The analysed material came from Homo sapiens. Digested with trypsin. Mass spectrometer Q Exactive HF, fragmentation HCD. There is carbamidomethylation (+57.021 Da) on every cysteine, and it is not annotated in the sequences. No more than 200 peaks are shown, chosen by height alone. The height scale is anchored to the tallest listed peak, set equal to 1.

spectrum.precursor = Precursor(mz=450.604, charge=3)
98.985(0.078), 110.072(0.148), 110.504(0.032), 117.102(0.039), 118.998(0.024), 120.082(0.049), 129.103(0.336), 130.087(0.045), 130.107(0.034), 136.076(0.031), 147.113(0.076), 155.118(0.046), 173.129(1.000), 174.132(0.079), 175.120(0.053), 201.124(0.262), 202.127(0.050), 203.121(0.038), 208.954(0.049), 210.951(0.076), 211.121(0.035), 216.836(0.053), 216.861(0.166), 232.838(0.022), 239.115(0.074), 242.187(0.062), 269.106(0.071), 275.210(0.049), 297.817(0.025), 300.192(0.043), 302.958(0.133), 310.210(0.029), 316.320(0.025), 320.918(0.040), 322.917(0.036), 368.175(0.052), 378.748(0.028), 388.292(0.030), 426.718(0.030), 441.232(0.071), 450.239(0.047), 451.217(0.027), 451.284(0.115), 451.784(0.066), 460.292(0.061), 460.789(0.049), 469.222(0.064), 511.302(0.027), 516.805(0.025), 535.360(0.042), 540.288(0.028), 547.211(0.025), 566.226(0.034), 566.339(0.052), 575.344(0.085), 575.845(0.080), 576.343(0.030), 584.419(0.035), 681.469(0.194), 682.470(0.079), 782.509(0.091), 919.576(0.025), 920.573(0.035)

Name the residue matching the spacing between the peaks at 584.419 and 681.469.
A gap of 97.050 fits proline (P), residue mass 97.053.

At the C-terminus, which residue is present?
Residue: lysine (K).

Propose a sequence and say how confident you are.
SLVMHTPPVLKK (prob. 99%)

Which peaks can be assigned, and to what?
147.113 -> y(1)+; 275.210 -> y(2)+; 388.292 -> y(3)+; 584.419 -> y(5)+; 681.469 -> y(6)+; 782.509 -> y(7)+; 919.576 -> y(8)+; 460.292 -> y(8)++; 575.344 -> y(10)++; 201.124 -> b(2)+; 300.192 -> b(3)+; 129.103 -> y(1)-H2O+; 130.087 -> y(1)-NH3+; 516.805 -> y(9)-H2O++; 566.339 -> y(10)-H2O++; 173.129 -> a(2)+; 211.121 -> int(HT-CO); 239.115 -> int(HT); 242.187 -> int(LK); 269.106 -> int(MH); 368.175 -> int(VMH); 469.222 -> int(VMHT); 535.360 -> int(PPVLK); 110.072 -> Imm-H; 130.107 -> y(1)-H2O+ isotope; 174.132 -> a(2)+ isotope; 202.127 -> b(2)+ isotope; 460.789 -> y(8)++ isotope; 575.845 -> y(10)++ isotope; 576.343 -> y(10)++ 2nd isotope; 682.470 -> y(6)+ isotope